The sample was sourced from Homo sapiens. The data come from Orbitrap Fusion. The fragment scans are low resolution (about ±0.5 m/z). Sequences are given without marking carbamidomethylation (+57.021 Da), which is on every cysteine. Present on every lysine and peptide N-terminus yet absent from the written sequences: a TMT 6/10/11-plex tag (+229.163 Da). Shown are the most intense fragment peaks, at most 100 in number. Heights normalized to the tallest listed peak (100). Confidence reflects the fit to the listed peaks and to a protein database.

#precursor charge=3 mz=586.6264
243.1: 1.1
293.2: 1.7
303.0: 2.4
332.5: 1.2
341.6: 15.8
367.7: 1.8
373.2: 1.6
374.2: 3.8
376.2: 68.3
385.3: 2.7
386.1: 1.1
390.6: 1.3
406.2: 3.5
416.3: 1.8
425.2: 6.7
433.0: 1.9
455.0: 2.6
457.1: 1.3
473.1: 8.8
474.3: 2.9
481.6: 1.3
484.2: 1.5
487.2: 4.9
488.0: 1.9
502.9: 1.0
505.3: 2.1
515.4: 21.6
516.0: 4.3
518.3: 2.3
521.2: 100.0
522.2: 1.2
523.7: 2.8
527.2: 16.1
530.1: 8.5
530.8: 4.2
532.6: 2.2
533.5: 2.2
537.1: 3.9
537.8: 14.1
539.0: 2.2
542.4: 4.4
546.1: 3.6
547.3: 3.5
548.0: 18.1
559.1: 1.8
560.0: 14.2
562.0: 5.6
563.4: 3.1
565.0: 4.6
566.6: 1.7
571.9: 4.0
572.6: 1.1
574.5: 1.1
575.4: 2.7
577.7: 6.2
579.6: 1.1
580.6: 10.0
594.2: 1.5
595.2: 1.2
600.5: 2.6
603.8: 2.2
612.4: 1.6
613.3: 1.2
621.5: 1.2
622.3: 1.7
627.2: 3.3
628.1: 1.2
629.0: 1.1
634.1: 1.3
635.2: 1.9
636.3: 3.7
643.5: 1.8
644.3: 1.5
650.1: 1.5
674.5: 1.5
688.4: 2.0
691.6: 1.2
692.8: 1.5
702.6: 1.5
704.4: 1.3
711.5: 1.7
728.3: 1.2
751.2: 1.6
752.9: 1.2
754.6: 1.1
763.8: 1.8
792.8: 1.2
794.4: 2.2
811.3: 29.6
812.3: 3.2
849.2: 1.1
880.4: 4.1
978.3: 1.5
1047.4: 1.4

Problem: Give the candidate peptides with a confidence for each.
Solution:
  RVQS(ph)S(ph)PNLLAAGR (0.99)

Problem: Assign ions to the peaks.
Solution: 303.0 y_3 +AGR | 374.2 y_4 +A | 487.2 y_5 +L | 600.5 y_6 +L | 811.3 y_8 +PN | 406.2 y_8++ | 636.3 b_8++ | 880.4 y_9-H3PO4 | 341.6 b_4-H3PO4++ | 425.2 b_5-H3PO4++ | 580.6 precursor-H2O+++ | 488.0 y_5 isotope | 812.3 y_8 isotope

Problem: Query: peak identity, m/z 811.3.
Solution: Peak at m/z 811.3, assigned y_8: the last 8 residues (PNLLAAGR), charge 1+.

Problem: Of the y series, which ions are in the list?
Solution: y3, y4, y5, y6 and y8.

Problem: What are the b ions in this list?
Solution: b8.